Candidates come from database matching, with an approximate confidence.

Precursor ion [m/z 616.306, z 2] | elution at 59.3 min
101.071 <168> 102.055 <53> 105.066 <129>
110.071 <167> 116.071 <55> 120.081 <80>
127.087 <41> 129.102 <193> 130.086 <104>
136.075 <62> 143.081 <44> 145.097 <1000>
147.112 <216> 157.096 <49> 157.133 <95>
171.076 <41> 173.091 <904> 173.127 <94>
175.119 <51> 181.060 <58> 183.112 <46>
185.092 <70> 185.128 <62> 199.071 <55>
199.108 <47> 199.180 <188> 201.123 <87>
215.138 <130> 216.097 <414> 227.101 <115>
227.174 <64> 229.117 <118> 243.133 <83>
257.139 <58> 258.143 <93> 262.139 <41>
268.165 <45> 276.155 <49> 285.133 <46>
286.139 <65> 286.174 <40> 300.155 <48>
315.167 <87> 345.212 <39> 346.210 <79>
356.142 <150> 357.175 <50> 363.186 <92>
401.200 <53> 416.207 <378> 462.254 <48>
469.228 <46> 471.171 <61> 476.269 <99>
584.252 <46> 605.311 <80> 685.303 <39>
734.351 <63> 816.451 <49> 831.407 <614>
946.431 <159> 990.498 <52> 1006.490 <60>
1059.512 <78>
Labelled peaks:
147.11 y1 +K
276.16 y2 +E
363.19 y3 +S
476.27 y4 +L
605.31 y5 +E
734.35 y6 +E
831.41 y7 +P
416.21 y7(2+)
946.43 y8 +D
1059.51 y9 +L
173.09 b2 +TA
286.17 b3 +L
401.20 b4 +D
129.10 y1-H2O
130.09 y1-NH3
258.14 y2-H2O
268.17 b3-H2O
145.10 a2
157.13 int(AL-CO)
173.13 int(LS-CO)
183.11 int(LS-H2O)
185.13 int(AL)
199.11 int(PE-CO)
201.12 int(LS)
215.14 int(EL-CO)
227.10 int(PE)
229.12 int(LD)
243.13 int(EL)
300.16 int(ALD)
356.14 int(PEE)
469.23 int(PEEL)
471.17 int(DPEE)
685.30 int(PEELSE)
102.06 imm. E
ID: TALDPEELSEK
Est. probability: 99%
Chemical formula: C52H86N12O22 | Calculated monoisotopic mass: 1230.5980 Da | Intensity explained: 69% | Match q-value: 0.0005 | Order not shown by the fragments: T1-A2

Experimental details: Protein cleavage by trypsin. These are HCD spectra acquired on Q Exactive.